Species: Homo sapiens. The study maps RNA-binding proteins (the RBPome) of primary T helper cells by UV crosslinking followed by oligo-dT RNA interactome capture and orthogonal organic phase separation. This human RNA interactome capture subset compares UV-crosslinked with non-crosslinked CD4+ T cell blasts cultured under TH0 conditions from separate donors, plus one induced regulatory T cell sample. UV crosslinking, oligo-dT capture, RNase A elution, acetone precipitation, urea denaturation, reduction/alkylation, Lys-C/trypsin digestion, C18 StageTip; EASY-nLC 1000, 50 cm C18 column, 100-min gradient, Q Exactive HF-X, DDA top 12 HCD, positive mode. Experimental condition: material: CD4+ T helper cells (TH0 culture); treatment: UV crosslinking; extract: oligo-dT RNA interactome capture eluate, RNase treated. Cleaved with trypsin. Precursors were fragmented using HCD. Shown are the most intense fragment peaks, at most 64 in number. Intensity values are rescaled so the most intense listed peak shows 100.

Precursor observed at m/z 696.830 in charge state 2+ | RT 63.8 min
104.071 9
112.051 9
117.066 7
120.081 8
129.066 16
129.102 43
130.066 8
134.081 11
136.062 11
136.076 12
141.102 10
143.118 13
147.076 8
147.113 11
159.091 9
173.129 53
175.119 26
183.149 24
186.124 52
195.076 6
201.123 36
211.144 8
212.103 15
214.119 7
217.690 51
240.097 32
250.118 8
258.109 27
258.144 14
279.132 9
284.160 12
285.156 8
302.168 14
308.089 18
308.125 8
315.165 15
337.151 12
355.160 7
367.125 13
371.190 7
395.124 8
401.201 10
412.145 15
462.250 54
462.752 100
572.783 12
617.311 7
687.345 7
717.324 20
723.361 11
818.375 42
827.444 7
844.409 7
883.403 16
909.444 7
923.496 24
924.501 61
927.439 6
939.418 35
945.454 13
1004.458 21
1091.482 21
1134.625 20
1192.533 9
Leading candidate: SLTSWTND(+57.02)QGAR - moderate, 70%
Observed mass: 1391.645 Da
Fragment assignments:
Imm-W: 159.091
a(2): 173.129
y(1): 175.119
b(2): 201.123
b(3)-H2O: 284.160
b(3): 302.168
b(4)-H2O: 371.190
y(6): 717.324
y(7): 818.375
y(8): 1004.458
y(9): 1091.482
y(10): 1192.533